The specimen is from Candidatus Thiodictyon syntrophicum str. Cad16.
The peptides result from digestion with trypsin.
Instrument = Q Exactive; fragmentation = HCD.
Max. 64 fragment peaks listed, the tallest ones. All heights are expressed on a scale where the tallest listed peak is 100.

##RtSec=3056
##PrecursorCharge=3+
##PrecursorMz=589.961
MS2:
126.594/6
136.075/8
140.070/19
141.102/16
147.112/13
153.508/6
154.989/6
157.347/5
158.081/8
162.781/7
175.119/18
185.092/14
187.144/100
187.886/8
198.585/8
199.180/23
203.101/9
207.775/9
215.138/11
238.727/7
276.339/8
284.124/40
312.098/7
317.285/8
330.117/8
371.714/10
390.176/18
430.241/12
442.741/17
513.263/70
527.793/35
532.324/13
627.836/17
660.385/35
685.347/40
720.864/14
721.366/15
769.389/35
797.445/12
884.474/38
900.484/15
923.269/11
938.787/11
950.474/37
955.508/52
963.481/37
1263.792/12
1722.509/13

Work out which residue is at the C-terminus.
Arginine, written R.

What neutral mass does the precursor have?
Mass (neutral) 1766.861 Da, computed as (m/z − 1.00728) × 3.

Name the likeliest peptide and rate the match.
ETPADAEVASHQLMLR (prob. 0.99)

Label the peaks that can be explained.
175.119 -> y1, 532.324 -> y4, 660.385 -> y5, 797.445 -> y6, 884.474 -> y7, 442.741 -> y7^2+, 955.508 -> y8, 527.793 -> y9^2+, 627.836 -> y11^2+, 685.347 -> y12^2+, 720.864 -> y13^2+, 769.389 -> y14^2+, 513.263 -> y14^3+, 203.101 -> a2, 284.124 -> internal PAD, 721.366 -> y13^2+ 13C